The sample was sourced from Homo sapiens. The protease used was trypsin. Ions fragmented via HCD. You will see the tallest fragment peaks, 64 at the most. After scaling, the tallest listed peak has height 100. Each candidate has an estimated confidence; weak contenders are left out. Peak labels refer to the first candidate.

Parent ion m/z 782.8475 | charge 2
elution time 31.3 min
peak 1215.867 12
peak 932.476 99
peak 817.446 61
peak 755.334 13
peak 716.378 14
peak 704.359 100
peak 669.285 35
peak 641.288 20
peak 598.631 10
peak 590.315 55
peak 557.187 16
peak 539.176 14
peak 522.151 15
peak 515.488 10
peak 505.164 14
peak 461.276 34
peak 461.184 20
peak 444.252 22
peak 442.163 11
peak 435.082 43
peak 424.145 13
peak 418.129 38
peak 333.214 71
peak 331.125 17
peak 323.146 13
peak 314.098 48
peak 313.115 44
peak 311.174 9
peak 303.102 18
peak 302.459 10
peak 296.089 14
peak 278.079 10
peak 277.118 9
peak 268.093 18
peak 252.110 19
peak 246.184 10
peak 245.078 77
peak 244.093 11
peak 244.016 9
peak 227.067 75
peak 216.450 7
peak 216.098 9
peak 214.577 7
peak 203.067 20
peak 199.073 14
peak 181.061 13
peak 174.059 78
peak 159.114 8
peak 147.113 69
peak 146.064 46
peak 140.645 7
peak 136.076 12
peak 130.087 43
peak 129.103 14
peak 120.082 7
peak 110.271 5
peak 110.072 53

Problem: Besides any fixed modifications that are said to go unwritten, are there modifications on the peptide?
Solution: Yes, as follows: acetylation on the N-terminus.

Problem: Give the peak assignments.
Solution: y1+ +K at 147.113, y2+ +V at 246.184, y3+ +S at 333.214, y4+ +Q at 461.276, y5+ +E at 590.315, y6+ +N at 704.359, y7+ +L at 817.446, y8+ +D at 932.476, b1+ +[Acetyl]-M at 174.059, b2+ +E at 303.102, b3+ +D at 418.129, b4+ +S at 505.164, y1-H2O+ at 129.103, y1-NH3+ at 130.087, y4-NH3+ at 444.252, a1+ at 146.064, int DS at 203.067, int SQ at 216.098, int ED-H2O at 227.067, int QD at 244.093, int ED at 245.078, int DSQ-H2O at 313.115, int DSQ at 331.125

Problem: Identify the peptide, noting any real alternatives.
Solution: [Acetyl]-MEDSQDLNEQSVK 99%

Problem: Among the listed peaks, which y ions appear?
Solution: y1, y2, y3, y4, y5, y6, y7 and y8.

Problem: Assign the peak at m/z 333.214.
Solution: m/z 333.214, ion y3+, the last 3 residues (SVK), charge 1+.

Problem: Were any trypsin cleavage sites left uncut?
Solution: There are none.